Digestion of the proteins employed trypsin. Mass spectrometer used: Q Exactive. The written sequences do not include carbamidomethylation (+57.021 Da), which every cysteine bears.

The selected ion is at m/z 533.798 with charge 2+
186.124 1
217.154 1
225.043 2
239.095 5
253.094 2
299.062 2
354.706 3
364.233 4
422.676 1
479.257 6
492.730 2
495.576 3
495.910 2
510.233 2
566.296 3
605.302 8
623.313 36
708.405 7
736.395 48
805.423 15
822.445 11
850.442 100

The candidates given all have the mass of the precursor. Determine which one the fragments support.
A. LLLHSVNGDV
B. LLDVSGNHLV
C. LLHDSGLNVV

(C)
Matches (b and y ions) = 0 for A, 0 for B and 7 for C.

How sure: confident
Matched peaks: y_2 = 217.154 | internal HD = 253.094 | b_3 = 364.233 | b_4 = 479.257 | b_5 = 566.296 | b_6-H2O = 605.302 | b_6 = 623.313 | a_7 = 708.405 | b_7 = 736.395 | a_8 = 822.445 | b_8 = 850.442